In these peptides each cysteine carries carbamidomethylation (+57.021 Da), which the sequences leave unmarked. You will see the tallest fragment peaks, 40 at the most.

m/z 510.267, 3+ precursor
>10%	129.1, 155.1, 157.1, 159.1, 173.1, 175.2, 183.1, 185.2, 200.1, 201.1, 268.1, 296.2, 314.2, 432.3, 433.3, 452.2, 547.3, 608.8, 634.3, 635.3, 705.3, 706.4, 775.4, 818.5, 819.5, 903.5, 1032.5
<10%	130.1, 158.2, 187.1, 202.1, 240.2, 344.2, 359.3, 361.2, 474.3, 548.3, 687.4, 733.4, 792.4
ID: AQLALEKGEDDLAR
Match probability: 99%
Species: Prymnesium parvum | Order taken from the database: A1-Q2, A4-L5, G8-D10, L12-A13
Marked peaks:
175.2 → y1
359.3 → y3
474.3 → y4
775.4 → y7
903.5 → y8
452.2 → y8++
1032.5 → y9
608.8 → y11++
200.1 → b2
183.1 → b2-NH3
157.1 → y1-H2O or b3++

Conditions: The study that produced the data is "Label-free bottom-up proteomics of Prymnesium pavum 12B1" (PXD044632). The analysed material came from Prymnesium parvum. Sample details: strain: 12B1; material: lyophilized cell pellet; extract: tryptic peptides (urea/SDS lysate). Cleaved with trypsin. MS2 spectra: HCD, acquired on Orbitrap Fusion. Fragments were measured at unit resolution, so match them within 0.5 m/z.